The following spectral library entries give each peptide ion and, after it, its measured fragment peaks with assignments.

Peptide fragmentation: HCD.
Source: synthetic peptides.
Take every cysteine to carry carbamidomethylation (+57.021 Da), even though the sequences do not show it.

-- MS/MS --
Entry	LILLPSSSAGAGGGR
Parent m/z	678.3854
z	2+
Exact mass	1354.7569
129.102 (1%);
147.113 (2%);
157.097 (11%) internal PS-CO;
183.149 (5%) internal LP-CO;
185.092 (16%) internal PS;
187.144 (2%);
199.180 (24%) a2;
211.144 (4%) internal LP;
215.139 (4%);
218.150 (3%);
227.175 (51%) b2;
243.133 (1%);
280.166 (4%) internal LPS-H2O;
282.181 (2%);
294.181 (3%);
295.238 (3%);
298.176 (8%) internal LPS;
312.191 (3%);
340.259 (39%) b3;
344.181 (1%);
371.229 (1%);
381.213 (9%);
399.224 (8%);
407.756 (1%);
425.345 (2%);
434.224 (6%);
452.217 (16%) y11²⁺;
453.343 (2%) b4;
474.241 (3%) y6;
480.246 (2%);
484.314 (2%);
494.299 (5%);
498.255 (2%);
508.760 (3%) y12²⁺;
512.311 (2%);
541.299 (2%);
545.282 (2%) y7;
547.310 (3%);
554.321 (1%);
555.315 (2%);
569.295 (2%);
623.338 (2%);
632.313 (2%) y8;
634.861 (3%);
641.349 (3%);
669.373 (2%);
697.390 (2%);
715.398 (35%);
719.345 (4%) y9;
806.375 (6%) y10;
814.503 (10%);
826.431 (5%);
844.441 (15%);
885.412 (2%) y11-H2O;
886.388 (2%);
903.428 (100%) y11;
957.525 (15%);
999.587 (2%);
1016.512 (9%) y12;
1040.558 (1%);
1058.573 (27%);
1128.629 (2%);
1129.598 (10%) y13;
1171.657 (7%)
How sure: very strong, 99%

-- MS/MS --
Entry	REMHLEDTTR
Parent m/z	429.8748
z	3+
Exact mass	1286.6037
110.071 (28%) imm. H;
120.081 (6%);
129.102 (23%);
130.087 (8%);
136.076 (9%);
147.113 (9%);
175.119 (15%) y1;
209.102 (6%) b3²⁺;
215.140 (5%) internal LE-CO;
221.129 (24%);
234.146 (7%);
243.134 (5%) internal LE;
249.123 (4%);
263.631 (47%);
276.166 (4%) y2;
277.629 (65%) b4²⁺;
286.151 (8%) b2;
320.172 (8%);
334.171 (20%) b5²⁺;
367.689 (8%) y6²⁺;
369.903 (10%);
377.214 (25%) y3;
384.694 (6%);
389.196 (8%) a3;
395.864 (4%);
398.692 (21%) b6²⁺;
399.186 (7%);
403.221 (5%);
410.197 (5%);
411.888 (4%);
415.204 (6%);
417.191 (34%) b3;
423.210 (8%);
423.541 (10%);
423.869 (25%) precursor-H2O³⁺;
424.190 (16%);
424.247 (9%);
424.580 (16%);
424.903 (7%);
436.217 (8%) y7²⁺;
445.724 (4%);
456.206 (16%) b7²⁺;
459.245 (5%);
474.734 (4%);
475.224 (6%);
482.724 (4%);
483.734 (13%);
492.241 (56%) y4;
501.736 (7%) y8²⁺;
507.252 (4%);
510.252 (9%);
510.762 (5%);
519.254 (14%);
526.254 (10%) a4;
533.253 (4%);
535.247 (4%);
554.250 (100%) b4;
556.248 (6%);
592.777 (7%);
593.286 (10%);
603.271 (10%) y5-H2O;
621.284 (87%) y5;
734.369 (37%) y6;
829.404 (6%)
How sure: very strong, 99%

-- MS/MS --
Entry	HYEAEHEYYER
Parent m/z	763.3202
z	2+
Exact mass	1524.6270
110.071 (68%) imm. H;
130.485 (6%);
136.077 (11%) imm. Y;
140.799 (11%);
156.990 (10%);
175.119 (18%) y1;
239.468 (10%);
273.135 (67%) a2;
301.131 (65%) b2;
323.448 (9%);
357.318 (13%);
378.017 (9%);
384.154 (12%) b6²⁺;
412.158 (24%) b3-H2O;
563.995 (11%);
596.777 (12%);
606.466 (11%);
630.281 (17%) y4;
655.635 (12%);
694.792 (16%) y10²⁺;
708.164 (12%);
754.320 (17%) precursor-H2O²⁺;
757.409 (12%);
759.326 (22%) y5;
790.509 (11%);
802.953 (11%);
896.386 (36%) y6;
1025.437 (19%) y7;
1056.600 (12%);
1096.480 (39%) y8;
1133.699 (11%);
1185.433 (13%);
1207.512 (15%) y9-H2O;
1225.511 (100%) y9;
1280.171 (12%);
1316.460 (13%);
1360.477 (12%);
1388.572 (64%) y10;
1389.595 (11%);
1446.222 (13%);
1513.614 (15%);
1529.635 (12%)
How sure: very strong, 99%

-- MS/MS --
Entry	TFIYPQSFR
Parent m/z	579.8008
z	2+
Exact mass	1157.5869
120.081 (1%) imm. F;
136.076 (1%) imm. Y;
175.119 (1%) y1;
207.113 (1%) internal SF-CO;
221.128 (56%) a2;
235.108 (1%) internal SF;
249.123 (90%) b2;
249.156 (5%);
261.160 (1%) internal FI;
277.155 (6%) internal IY;
317.186 (3%);
317.669 (11%) y5²⁺;
362.207 (58%) b3;
399.201 (8%) y6²⁺;
409.219 (2%) y3;
412.188 (1%);
455.743 (11%) y7²⁺;
463.220 (1%);
480.249 (1%);
497.276 (8%) a4;
507.259 (2%) b4-H2O;
525.271 (16%) b4;
529.278 (4%) y8²⁺;
537.277 (2%) y4;
543.786 (1%);
570.280 (1%);
570.795 (5%) precursor-H2O²⁺;
634.331 (100%) y5;
797.394 (75%) y6;
812.360 (2%);
910.478 (74%) y7;
925.442 (2%)
How sure: very strong, 99%